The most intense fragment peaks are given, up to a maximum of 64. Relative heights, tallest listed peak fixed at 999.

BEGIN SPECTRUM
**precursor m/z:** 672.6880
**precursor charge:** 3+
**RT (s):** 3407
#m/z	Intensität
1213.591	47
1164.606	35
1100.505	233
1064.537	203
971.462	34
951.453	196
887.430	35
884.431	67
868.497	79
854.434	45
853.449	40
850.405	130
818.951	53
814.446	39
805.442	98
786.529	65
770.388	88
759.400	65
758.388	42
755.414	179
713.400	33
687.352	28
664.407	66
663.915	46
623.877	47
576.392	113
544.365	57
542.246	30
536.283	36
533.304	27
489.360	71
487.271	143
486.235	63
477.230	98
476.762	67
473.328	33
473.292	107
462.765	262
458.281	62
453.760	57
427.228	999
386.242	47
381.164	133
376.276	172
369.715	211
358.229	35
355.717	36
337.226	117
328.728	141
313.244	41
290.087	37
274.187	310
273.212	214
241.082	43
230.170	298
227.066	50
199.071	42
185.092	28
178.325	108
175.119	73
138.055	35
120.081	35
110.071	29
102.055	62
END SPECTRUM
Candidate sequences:
1. [+229.1629]-C[+47.9847]K[+229.1629]DVLTGQEFDVR [0.90]
Molecular formula: C80[13C]8H144N20[15N]2O29S; Theoretical neutral mass: 2015.0399 Da; Matched intensity: 43%; Organism: Mus musculus; Residues whose order the peaks leave open: G7-E9, F10-D11
Peak annotations: immonium E = 102.055; immonium F = 120.081; y1 = 175.119; cleaved tag = 230.170; y2 = 274.187; b2++ = 369.715; b1 = 381.164; b3++ = 427.228; b4++ = 476.762; b5++ = 533.304; y4 = 536.283; y7 = 850.405; b3 = 853.449; y8 = 951.453; y9 = 1064.537

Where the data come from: Sampled organism(s): Mus musculus. The digestion used trypsin. Recorded on Orbitrap Fusion Lumos.